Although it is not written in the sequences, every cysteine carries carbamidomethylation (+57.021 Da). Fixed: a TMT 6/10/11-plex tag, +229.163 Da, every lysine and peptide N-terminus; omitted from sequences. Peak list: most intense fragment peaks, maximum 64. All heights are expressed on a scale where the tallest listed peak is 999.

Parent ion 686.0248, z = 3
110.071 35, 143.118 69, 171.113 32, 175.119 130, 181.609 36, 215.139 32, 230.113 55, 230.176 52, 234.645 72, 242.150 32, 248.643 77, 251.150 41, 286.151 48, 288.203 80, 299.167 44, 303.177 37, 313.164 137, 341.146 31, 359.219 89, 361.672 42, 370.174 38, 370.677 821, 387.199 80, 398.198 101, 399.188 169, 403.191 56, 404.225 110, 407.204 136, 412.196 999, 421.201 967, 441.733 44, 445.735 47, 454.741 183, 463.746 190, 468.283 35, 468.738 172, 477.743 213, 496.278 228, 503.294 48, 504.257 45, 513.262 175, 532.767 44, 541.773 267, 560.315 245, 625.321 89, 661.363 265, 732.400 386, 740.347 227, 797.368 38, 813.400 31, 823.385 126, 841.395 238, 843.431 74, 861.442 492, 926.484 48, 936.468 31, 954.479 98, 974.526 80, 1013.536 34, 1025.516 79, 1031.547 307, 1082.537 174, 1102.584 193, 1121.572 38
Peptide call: EHEDTLAGIEATGVTQR (high, 99%)
Modified residues: only the fixed ones
Elemental formula: C83[13C]4H143N24[15N]O32
Mass error: +4.4 ppm
Backbone bonds with an ion: 16 of 16
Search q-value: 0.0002
From protein: Protein YciN (yciN, P0AB63)
Location: 23-39
Taxon: Escherichia coli
Measured neutral mass: 2055.053 Da
Residues the ladder does not order: none
Labelled peaks:
Imm-H	110.071
internal GI-28	143.118
internal GI	171.113
y1	175.119
internal TL	215.139
internal TQ	230.113
internal LAG	242.150
b2^2	248.643
y2-17	286.151
y2	303.177
b3^2	313.164
b1	359.219
b4-18^2	361.672
b4^2	370.677
y3-17	387.199
y3	404.225
b5-18^2	412.196
b5^2	421.201
a2	468.283
b6-18^2	468.738
b6^2	477.743
b2	496.278
y4	503.294
b7-18^2	504.257
b7^2	513.262
b8-18^2	532.767
b8^2	541.773
y5	560.315
b3	625.321
y6	661.363
y7	732.400
b4	740.347
a5	813.400
b5-18	823.385
b5	841.395
y8-18	843.431
y8	861.442
a6	926.484
b6-18	936.468
b6	954.479
y9	974.526
y10-18	1013.536
b7	1025.516
y10	1031.547
b8	1082.537
y11	1102.584

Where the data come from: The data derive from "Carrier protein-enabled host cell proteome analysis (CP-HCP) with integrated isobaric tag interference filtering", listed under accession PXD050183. The biological source of the sample is Escherichia coli. Proteolysis: trypsin. MS2 spectra: HCD, acquired on Orbitrap Fusion.